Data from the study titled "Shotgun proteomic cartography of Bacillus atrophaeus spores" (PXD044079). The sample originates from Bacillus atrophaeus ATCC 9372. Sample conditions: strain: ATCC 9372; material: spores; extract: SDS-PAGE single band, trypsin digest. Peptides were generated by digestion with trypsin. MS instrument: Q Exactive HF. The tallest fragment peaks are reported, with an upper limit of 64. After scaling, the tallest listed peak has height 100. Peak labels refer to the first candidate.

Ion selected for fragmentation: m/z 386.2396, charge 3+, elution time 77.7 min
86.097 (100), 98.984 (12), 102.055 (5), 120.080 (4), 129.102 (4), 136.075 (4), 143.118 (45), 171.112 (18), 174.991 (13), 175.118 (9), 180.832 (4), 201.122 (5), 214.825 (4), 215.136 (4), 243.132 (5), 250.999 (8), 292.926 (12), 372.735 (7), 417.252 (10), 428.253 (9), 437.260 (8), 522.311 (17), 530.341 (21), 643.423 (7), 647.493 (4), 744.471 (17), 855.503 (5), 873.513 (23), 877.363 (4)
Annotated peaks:
mz,ion
175.118,y(1) +R
417.252,y(3) +NK
530.341,y(4) +L
643.423,y(5) +L
744.471,y(6) +T
372.735,y(6)^2
873.513,y(7) +E
437.260,y(7)^2
522.311,y(9)^2 +GI
171.112,b(2) +LG
855.503,y(7)-H2O
428.253,y(7)-H2O^2
143.118,a(2)
215.136,int TL
243.132,int IE
86.097,imm L/I
102.055,imm E
Candidate sequences: {"LGIETLLNKR": "very high, 99%"}
Modified residues: none
Molecular formula: C51H93N15O15
Error: -0.5 ppm
Intensity explained: 80%
Backbone bonds with an ion: 8 of 9
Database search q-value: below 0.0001
From protein: ABC transporter ATP-binding protein (BATR1942_17820, A0ABN3ZEC0)
Location: 131-140
Protein's organism: Bacillus atrophaeus
Order taken from the database: N8-K9